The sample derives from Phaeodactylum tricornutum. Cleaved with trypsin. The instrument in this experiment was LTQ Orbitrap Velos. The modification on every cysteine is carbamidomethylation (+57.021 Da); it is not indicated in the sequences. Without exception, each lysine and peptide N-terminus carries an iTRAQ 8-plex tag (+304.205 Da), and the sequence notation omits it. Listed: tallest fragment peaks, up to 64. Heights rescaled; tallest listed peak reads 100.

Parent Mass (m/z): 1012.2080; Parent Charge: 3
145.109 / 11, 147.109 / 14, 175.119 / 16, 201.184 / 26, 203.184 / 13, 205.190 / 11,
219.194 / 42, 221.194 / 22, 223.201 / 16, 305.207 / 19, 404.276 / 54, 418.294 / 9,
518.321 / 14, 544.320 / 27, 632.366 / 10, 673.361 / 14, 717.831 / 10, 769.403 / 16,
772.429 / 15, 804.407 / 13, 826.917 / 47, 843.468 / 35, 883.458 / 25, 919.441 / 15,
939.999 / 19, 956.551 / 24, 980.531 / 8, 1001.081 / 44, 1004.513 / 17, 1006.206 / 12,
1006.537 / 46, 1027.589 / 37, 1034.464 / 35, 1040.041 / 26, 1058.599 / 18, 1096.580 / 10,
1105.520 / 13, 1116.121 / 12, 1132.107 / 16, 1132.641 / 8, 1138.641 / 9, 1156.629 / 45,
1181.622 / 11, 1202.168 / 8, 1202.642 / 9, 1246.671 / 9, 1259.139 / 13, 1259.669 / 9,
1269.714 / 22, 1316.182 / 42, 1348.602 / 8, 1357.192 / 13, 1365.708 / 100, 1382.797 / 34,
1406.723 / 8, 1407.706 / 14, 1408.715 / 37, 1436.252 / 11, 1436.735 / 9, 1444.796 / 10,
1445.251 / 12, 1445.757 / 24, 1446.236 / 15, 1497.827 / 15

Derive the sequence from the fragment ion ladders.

A neutral mass of 3033.602 Da follows from the precursor at m/z 1012.2080 with charge 3+.

y-ion ladder, read starting at the C-terminus, from H2O plus a proton (19.018):
y1 175.119: +156.101 = R
y? 544.320: +369.201 = an unread stretch
y? 673.361: +129.041 = E
y? 772.429: +99.068 = V
y? 843.468: +71.039 = A
y? 956.551: +113.083 = L/I
y? 1027.589: +71.038 = A
y? 1156.629: +129.040 = E
y? 1269.714: +113.085 = L/I
y? 1382.797: +113.083 = L/I
y? 1497.827: +115.030 = D
End of the y ladder to MH+: 1536.78 = an unread stretch

b-ion ladder, read starting at the N-terminus, from a single proton (1.007):
b1 404.276: +403.269 = V with the terminal +304.21
b2 518.321: +114.045 = N
b3 632.366: +114.045 = N
b5 804.407: +172.041 = a gap, perhaps D + G
b6 919.441: +115.034 = D
b7 1034.464: +115.023 = D
b8 1105.520: +71.056 = A

Given the precursor mass, the b ion at 1105.520 and the y ion at 1497.827 break bonds that are 432.27 apart: K(+304.21)

From these steps alone: VNN<gap 172.041>DDAKDLLEALAVE<gap 369.201>R. L stands for leucine or isoleucine, which have the same mass.

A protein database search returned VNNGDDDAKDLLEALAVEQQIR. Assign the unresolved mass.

Gap 172.041 -> GD (172.048)
Gap 369.201 -> QQI (369.201)
Peptide mass: 3033.619 Da (calculated).

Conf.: 0.99
Ions assigned: b_20-NH3^2 at 1365.708, b_1 at 404.276, b_10^2 at 826.917, parent-NH3^3 at 1006.537, y_10 at 1156.629, y_15^2 at 1001.081, y_21^2 at 1316.182, y_9 at 1027.589, b_7 at 1034.464, y_7 at 843.468, y_12 at 1382.797, y_4 at 544.320, b_14^2 at 1040.041, b_11^2 at 883.458, y_8 at 956.551, y_11 at 1269.714, b_12^2 at 939.999, y_16^2 at 1058.599, b_13^2 at 1004.513, b_9^2 at 769.403, y_1 at 175.119, b_16^2 at 1132.107, y_13 at 1497.827, y_6 at 772.429, b_6 at 919.441, y_5 at 673.361, b_2 at 518.321, b_8 at 1105.520, b_5 at 804.407, y_20^2 at 1259.139, parent-H2O^3 at 1006.206, y_17^2 at 1116.121, b_17^2 at 1181.622, b_15^2 at 1096.580, b_3 at 632.366